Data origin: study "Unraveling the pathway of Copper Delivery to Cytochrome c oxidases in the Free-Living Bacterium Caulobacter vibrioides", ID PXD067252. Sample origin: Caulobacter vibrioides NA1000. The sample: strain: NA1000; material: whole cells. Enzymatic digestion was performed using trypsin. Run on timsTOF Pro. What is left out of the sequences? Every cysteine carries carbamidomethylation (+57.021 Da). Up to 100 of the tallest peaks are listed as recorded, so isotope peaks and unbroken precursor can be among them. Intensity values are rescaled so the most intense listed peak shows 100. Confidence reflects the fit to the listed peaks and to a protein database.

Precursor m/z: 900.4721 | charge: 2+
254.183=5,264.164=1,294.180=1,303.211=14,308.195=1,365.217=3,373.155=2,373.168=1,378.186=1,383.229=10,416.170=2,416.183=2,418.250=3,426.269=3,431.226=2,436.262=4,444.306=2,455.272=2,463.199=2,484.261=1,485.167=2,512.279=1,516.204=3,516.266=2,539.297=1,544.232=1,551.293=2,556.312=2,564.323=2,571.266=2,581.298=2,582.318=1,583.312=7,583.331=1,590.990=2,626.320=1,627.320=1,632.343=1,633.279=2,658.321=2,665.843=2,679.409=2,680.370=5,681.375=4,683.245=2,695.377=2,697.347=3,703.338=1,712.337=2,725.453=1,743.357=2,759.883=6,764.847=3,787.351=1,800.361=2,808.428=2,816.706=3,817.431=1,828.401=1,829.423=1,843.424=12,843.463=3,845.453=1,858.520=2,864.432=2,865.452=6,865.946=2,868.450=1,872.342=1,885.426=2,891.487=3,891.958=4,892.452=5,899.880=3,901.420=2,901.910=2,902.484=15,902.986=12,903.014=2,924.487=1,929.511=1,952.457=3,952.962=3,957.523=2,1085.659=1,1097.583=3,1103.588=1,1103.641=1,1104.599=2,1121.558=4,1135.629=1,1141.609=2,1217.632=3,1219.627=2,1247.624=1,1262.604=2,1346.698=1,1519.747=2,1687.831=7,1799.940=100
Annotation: 303.211 -> y2 | 680.370 -> y5 | 843.424 -> y6 | 1103.588 -> y8 | 1217.632 -> y9 | 1346.698 -> y10 | 759.883 -> y12²⁺ | 383.229 -> b4 | 583.312 -> b6 | 697.347 -> b7 | 957.523 -> b9 | 365.217 -> b4-H2O | 436.262 -> b5-H2O | 254.183 -> a3 | 929.511 -> a9 | 891.958 -> p-NH3²⁺ | 1799.940 -> p | 1104.599 -> y8+i
Plausible peptides:
#1 APITAENFLYYVDKR | 0.99
Formula: C84H126N20O24
Precursor mass error: +2.4 ppm
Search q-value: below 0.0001
Protein's organism: Caulobacter vibrioides